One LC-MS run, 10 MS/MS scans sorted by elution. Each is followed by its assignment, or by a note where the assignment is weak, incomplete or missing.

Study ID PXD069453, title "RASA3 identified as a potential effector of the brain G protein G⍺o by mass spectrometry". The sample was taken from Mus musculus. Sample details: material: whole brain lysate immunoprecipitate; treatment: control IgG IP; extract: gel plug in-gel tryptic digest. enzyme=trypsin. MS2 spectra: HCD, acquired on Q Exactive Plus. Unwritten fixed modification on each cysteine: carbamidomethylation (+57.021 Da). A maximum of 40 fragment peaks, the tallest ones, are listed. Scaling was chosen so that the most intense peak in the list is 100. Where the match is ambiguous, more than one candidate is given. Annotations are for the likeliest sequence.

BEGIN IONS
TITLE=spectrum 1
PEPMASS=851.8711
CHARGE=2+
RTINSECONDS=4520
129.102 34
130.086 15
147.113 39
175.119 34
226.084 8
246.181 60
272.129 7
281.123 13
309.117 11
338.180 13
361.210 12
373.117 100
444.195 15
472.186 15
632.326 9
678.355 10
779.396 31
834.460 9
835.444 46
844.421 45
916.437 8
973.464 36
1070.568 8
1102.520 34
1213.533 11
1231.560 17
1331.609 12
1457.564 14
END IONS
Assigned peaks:
* 147.113 = y1 +K
* 246.181 = y2 +V
* 361.210 = y3 +D
* 632.326 = y6 +AAE
* 779.396 = y7 +F
* 973.464 = y9 +GH
* 1102.520 = y10 +E
* 1231.560 = y11 +E
* 226.084 = b3 +GN[-17.0265]A
* 373.117 = b4 +M[+15.9949]
* 472.186 = b5 +V
* 1457.564 = b14
* 129.102 = y1-H2O
* 130.086 = y1-NH3
* 1213.533 = y11-H2O
* 309.117 = b4-CH4SO
* 444.195 = a5
Putative peptide: GN[-17.0265]AM[+15.9949]VEEGHFAAEDVK [70%]
Precursor neutral mass: 1701.728 Da

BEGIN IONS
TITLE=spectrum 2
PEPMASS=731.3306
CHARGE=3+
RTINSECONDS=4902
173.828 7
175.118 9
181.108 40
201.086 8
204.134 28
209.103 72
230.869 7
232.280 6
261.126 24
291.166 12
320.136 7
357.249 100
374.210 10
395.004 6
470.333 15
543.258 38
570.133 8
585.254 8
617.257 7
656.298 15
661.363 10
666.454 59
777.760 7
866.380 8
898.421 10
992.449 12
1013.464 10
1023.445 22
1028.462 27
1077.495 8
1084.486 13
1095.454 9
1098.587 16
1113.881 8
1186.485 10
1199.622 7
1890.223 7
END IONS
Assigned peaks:
* 204.134 = y2 +GK
* 291.166 = y3 +S
* 374.210 = y8 2+
* 898.421 = y9 +E[+21.9819]
* 1013.464 = y10 +D
* 1084.486 = y11 +A
* 992.449 = y18 2+
* 209.103 = b2 +HA
* 866.380 = b7
* 1023.445 = b19 2+
* 320.136 = b3-H2O
* 181.108 = a2
Putative peptide: HAEQERDELADEIANSASGK with a sodium ion in place of a proton (+21.982 Da) (unlocalised) [40%]
Precursor neutral mass: 2190.970 Da

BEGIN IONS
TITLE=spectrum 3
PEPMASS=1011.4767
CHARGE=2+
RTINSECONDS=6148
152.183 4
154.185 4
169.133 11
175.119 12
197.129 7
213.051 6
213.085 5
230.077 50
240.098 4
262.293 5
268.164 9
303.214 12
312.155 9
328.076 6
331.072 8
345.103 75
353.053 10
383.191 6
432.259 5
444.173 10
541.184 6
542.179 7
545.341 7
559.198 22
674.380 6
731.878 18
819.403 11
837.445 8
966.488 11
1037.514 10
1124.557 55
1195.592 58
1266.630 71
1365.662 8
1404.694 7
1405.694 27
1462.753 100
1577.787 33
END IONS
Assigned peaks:
* 175.119 = y1 +R
* 303.214 = y2 +K
* 432.259 = y3 +E
* 545.341 = y4 +L
* 674.380 = y5 +E
* 837.445 = y6 +Y
* 966.488 = y7 +E
* 1124.557 = y9 +SA
* 1195.592 = y10 +A
* 1266.630 = y11 +A
* 1462.753 = y13 +PV
* 731.878 = y13 2+
* 1577.787 = y14 +D
* 230.077 = b2 +ND
* 345.103 = b3 +D
* 444.173 = b4 +V
* 559.198 = b5 +D
* 213.051 = b2-NH3
* 328.076 = b3-NH3
* 541.184 = b5-H2O
* 169.133 = int. PV-CO
* 197.129 = int. PV
* 213.085 = int. DP
* 268.164 = int. PVA
* 312.155 = int. VDP
* 383.191 = int. DPVA
Putative peptide: NDDVDPVAASAEYELEKR picked at isotope +1 [99%]
Share of listed intensity explained: 85%; Bond coverage: 14 of 17; Precursor neutral mass: 2020.939 Da (M+1 peak); Order taken from the database: N1-D2, P6-V7, S10-A11

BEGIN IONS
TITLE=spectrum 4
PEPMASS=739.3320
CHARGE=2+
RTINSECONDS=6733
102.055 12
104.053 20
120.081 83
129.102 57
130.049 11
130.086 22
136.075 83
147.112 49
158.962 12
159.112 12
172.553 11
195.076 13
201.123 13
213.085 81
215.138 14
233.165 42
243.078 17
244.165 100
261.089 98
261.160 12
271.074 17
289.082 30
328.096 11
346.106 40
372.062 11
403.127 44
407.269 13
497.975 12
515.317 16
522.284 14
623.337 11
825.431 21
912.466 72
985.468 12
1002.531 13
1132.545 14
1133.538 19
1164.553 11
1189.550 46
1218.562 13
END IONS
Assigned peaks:
* 147.112 = y1 +K
* 407.269 = y3 +FI
* 522.284 = y4 +D
* 623.337 = y5 +T
* 825.431 = y7 +TT
* 912.466 = y8 +S
* 1132.545 = y10 +GY
* 1189.550 = y11 +G
* 289.082 = b2 +[+42.0106]-DM
* 346.106 = b3 +G
* 403.127 = b4 +G
* 129.102 = y1-H2O
* 130.086 = y1-NH3
* 271.074 = b2-H2O
* 328.096 = b3-H2O
* 130.049 = a1
* 261.089 = a2
* 233.165 = int. FI-CO
* 261.160 = int. FI
* 104.053 = immonium M
* 120.081 = immonium F
* 136.075 = immonium Y
Putative peptide: [+42.0106]-DMGGYSTTTDFIK [85%]
Share of listed intensity explained: 67%; Bond coverage: 9 of 12; Precursor neutral mass: 1476.649 Da; Order taken from the database: D1-M2, F11-I12

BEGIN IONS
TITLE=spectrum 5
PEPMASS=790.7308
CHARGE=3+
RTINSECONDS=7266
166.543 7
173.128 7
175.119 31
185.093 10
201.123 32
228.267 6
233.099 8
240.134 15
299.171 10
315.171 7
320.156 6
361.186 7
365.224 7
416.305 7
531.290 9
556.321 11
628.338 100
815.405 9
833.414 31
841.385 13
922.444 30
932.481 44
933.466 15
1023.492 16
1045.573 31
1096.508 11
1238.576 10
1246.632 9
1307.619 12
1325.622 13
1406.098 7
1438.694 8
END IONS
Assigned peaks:
* 175.119 = y1 +R
* 361.186 = y3 +AD
* 531.290 = y5 +GI
* 628.338 = y6 +P
* 922.444 = y8 +MY
* 1023.492 = y9 +T
* 1238.576 = y12 +GGT
* 1325.622 = y13 +S
* 1438.694 = y14 +L
* 833.414 = b7
* 932.481 = b8 +V
* 1045.573 = b9 +L
* 1246.632 = b12 +SGG
* 1307.619 = y13-H2O
* 240.134 = b2-H2O
* 815.405 = b7-H2O
* 173.128 = int. LS-CO
* 201.123 = int. LS
Putative peptide: K[+14.0157]DLYANNVLSGGTTMYPGIADR [50%]; or KD[+14.0157]LYANNVLSGGTTMYPGIADR [40%]
Localization is not certain.
Precursor neutral mass: 2369.171 Da

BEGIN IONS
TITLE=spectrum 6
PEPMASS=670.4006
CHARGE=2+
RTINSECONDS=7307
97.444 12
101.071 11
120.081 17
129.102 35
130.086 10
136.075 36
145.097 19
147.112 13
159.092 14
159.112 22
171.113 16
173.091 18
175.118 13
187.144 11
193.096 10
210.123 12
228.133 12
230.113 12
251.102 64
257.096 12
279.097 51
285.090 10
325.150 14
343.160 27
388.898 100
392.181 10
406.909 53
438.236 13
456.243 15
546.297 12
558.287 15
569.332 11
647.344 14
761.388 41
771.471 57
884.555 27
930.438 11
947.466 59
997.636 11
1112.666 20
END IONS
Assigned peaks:
* 147.112 = y1 +K
* 771.471 = y7
* 884.555 = y8 +I
* 997.636 = y9 +L
* 1112.666 = y10 +D
* 228.133 = b2 +[+42.0106]-GK
* 343.160 = b3 +D
* 456.243 = b4 +L
* 569.332 = b5 +I
* 129.102 = y1-H2O
* 130.086 = y1-NH3
* 210.123 = b2-H2O
* 325.150 = b3-H2O
* 438.236 = b4-H2O
* 101.071 = immonium Q
Putative peptide: [+42.0106]-GKDLIGVQNLLK [30%]
Precursor neutral mass: 1338.787 Da

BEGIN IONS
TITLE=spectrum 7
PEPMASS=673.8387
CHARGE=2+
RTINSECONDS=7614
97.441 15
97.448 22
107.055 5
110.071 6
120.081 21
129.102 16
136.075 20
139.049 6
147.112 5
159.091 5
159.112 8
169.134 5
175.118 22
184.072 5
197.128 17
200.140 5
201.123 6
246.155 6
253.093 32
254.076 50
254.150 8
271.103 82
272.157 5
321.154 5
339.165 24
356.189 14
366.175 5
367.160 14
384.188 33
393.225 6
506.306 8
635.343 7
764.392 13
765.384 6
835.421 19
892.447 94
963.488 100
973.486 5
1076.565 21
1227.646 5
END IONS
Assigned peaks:
* 175.118 = y1 +R
* 246.155 = y2 +A
* 393.225 = y3 +F
* 506.306 = y4 +L
* 635.343 = y5 +E
* 764.392 = y6 +E
* 835.421 = y7 +A
* 892.447 = y8 +G
* 963.488 = y9 +A
* 1076.565 = y10 +L
* 271.103 = b2 +[+42.0106]-NN
* 384.188 = b3 +L
* 253.093 = b2-H2O
* 254.076 = b2-NH3
* 366.175 = b3-H2O
* 367.160 = b3-NH3
* 356.189 = a3
* 120.081 = immonium F
Putative peptide: [+42.0106]-NNLAGAEELFAR [40%]
Precursor neutral mass: 1345.663 Da

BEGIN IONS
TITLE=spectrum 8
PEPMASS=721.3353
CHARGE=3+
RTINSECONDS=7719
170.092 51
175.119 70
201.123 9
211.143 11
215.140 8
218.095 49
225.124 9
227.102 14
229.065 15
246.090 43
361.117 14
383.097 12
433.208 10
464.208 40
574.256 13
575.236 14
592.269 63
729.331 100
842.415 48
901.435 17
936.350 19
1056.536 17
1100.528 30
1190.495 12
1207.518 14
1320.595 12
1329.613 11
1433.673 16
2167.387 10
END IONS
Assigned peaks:
* 175.119 = y1 +R
* 464.208 = y4 +SSD
* 592.269 = y5 +Q
* 729.331 = y6 +H
* 842.415 = y7 +L
* 1056.536 = y9 +TL
* 901.435 = y16 2+
* 246.090 = b2 +NM
* 361.117 = b3 +D
* 936.350 = b8
* 1207.518 = b11 +VAT
* 1320.595 = b12 +L
* 1433.673 = b13 +L
* 574.256 = y5-H2O
* 575.236 = y5-NH3
* 229.065 = b2-NH3
* 1190.495 = b11-NH3
* 218.095 = a2
* 211.143 = int. PL
* 215.140 = int. TL
Putative peptide: NMDPLNDNVATLLHQSSDR with a sodium ion in place of a proton (+21.982 Da) (unlocalised) [90%]
Precursor neutral mass: 2160.984 Da

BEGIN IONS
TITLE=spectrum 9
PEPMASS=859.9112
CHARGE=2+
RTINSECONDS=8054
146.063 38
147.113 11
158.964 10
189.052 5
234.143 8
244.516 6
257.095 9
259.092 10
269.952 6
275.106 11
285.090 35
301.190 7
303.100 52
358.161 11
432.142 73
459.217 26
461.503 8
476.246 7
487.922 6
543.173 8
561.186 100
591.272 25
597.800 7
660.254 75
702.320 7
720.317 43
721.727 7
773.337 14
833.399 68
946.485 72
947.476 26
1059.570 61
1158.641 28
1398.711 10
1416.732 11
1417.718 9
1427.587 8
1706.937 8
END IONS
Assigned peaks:
* 147.113 = y1 +K
* 234.143 = y2 +S
* 476.246 = y4 +QN
* 591.272 = y5 +D
* 720.317 = y6 +E
* 833.399 = y7 +L
* 946.485 = y8 +L
* 1059.570 = y9 +L
* 1158.641 = y10 +V
* 1416.732 = y12 +EE
* 303.100 = b2 +[+42.0106]-ME
* 432.142 = b3 +E
* 561.186 = b4 +E
* 660.254 = b5 +V
* 773.337 = b6 +L
* 459.217 = y4-NH3
* 1398.711 = y12-H2O
* 285.090 = b2-H2O
* 543.173 = b4-H2O
* 146.063 = a1
* 275.106 = a2
* 259.092 = int. EE
* 358.161 = int. EEV
Putative peptide: [+42.0106]-MEEEVLLLEDQNSK [80%]
Precursor neutral mass: 1717.808 Da

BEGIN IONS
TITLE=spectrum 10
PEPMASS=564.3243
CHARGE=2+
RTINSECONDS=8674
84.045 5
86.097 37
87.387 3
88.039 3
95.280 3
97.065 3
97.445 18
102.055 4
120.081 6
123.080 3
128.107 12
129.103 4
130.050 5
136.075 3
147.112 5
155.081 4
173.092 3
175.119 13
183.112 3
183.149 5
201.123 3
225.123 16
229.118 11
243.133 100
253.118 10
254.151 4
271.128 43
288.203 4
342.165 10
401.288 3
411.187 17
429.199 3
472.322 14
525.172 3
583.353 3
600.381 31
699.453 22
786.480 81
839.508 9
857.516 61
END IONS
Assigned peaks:
* 175.119 = y1 +R
* 288.203 = y2 +L
* 401.288 = y3 +L
* 472.322 = y4 +A
* 600.381 = y5 +Q
* 699.453 = y6 +V
* 786.480 = y7 +S
* 857.516 = y8 +A
* 271.128 = b2 +[+42.0106]-DL
* 342.165 = b3 +A
* 429.199 = b4 +S
* 583.353 = y5-NH3
* 839.508 = y8-H2O
* 253.118 = b2-H2O
* 411.187 = b4-H2O
* 130.050 = a1
* 243.133 = a2
* 84.045 = immonium Q-NH3
* 86.097 = immonium L/I
* 88.039 = immonium D
Putative peptide: [+42.0106]-DLASVQALLR [50%]
Precursor neutral mass: 1126.634 Da